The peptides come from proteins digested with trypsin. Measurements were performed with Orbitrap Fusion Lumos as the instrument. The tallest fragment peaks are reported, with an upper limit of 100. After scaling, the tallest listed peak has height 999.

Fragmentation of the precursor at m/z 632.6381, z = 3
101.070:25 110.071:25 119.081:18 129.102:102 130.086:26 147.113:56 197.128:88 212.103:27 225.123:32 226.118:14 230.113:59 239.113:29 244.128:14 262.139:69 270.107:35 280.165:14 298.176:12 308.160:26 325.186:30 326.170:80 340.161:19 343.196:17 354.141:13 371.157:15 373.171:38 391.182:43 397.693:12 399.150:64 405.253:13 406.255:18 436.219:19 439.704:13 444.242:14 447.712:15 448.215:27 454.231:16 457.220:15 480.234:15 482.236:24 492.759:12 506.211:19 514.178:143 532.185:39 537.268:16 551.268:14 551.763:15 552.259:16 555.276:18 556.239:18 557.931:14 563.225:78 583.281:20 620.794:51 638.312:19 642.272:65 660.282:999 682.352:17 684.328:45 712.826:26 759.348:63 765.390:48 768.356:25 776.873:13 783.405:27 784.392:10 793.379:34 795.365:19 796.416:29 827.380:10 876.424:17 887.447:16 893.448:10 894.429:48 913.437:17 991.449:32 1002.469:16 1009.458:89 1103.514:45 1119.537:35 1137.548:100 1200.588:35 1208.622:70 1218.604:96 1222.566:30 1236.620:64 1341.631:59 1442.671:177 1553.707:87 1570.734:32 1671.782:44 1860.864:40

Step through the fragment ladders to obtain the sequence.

The neutral mass calculated from the precursor m/z 632.6381 and charge 3+ is 1894.892 Da.

With water plus a proton (19.018) as the starting point, the y ladder from the C-terminus reads:
y1 147.113: +128.095 = K
y2 262.139: +115.026 = D
y3 391.182: +129.043 = E
y4 506.211: +115.029 = D
y5 563.225: +57.014 = G
y6 660.282: +97.057 = P
y7 759.348: +99.066 = V
y8 887.447: +128.099 = K
y9 1002.469: +115.022 = D
y10 1103.514: +101.045 = T
y12 1341.631: +238.117 = a gap, perhaps H + T
y13 1442.671: +101.040 = T
y14 1570.734: +128.063 = Q
y15 1671.782: +101.048 = T
Interval from the last y ion to the full peptide (MH+): 224.12 = a gap (residues unknown)

b ladder as read from the N-terminus, with a proton (1.007) as the base:
b 225.123: +224.116 = a gap (residues unknown)
b 326.170: +101.047 = T
b 454.231: +128.061 = Q
b 555.276: +101.045 = T
b 793.379: +238.103 = a gap, perhaps H + T
b 894.429: +101.050 = T
b 1009.458: +115.029 = D
b 1137.548: +128.090 = K
b 1236.620: +99.072 = V

Partial sequence: {224.116}TQT{238.103}TDKVPGDEDK.

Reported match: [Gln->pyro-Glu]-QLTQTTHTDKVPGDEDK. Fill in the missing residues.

- [Gln->pyro-Glu]-QL: calculated 224.116, observed 224.116
- TH: calculated 238.107, observed 238.103
Peptide mass: 1894.891 Da (calculated).

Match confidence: confident
What each peak is: {"101.070": "immonium Q", "110.071": "immonium H", "129.102": "y(1)-H2O", "130.086": "y(1)-NH3", "147.113": "y(1)", "197.128": "a(2)", "212.103": "internal TQ-H2O", "225.123": "b(2)", "230.113": "internal TQ", "239.113": "internal TH", "244.128": "y(2)-H2O", "262.139": "y(2)", "270.107": "internal PGD", "298.176": "a(3)", "308.160": "b(3)-H2O", "325.186": "internal LTQ-H2O", "326.170": "b(3)", "340.161": "internal TTH", "343.196": "internal LTQ", "354.141": "internal HTD", "373.171": "y(3)-H2O", "391.182": "y(3)", "399.150": "internal PGDE", "436.219": "b(4)-H2O", "444.242": "internal LTQT", "454.231": "b(4)", "482.236": "internal HTDK", "506.211": "y(4)", "514.178": "internal PGDED", "537.268": "b(5)-H2O", "552.259": "y(10)²⁺", "555.276": "b(5)", "557.931": "y(15)³⁺", "563.225": "y(5)", "620.794": "y(11)²⁺", "638.312": "b(6)-H2O", "642.272": "y(6)-H2O", "660.282": "y(6)", "759.348": "y(7)", "765.390": "a(7)", "776.873": "y(14)-H2O²⁺", "793.379": "b(7)", "827.380": "y(15)-H2O²⁺", "876.424": "b(8)-H2O", "887.447": "y(8)", "894.429": "b(8)", "991.449": "b(9)-H2O", "1002.469": "y(9)", "1009.458": "b(9)", "1103.514": "y(10)", "1119.537": "b(10)-H2O", "1137.548": "b(10)", "1208.622": "a(11)", "1218.604": "b(11)-H2O", "1222.566": "y(11)-H2O", "1236.620": "b(11)", "1341.631": "y(12)", "1442.671": "y(13)", "1553.707": "y(14)-NH3", "1570.734": "y(14)", "1671.782": "y(15)"}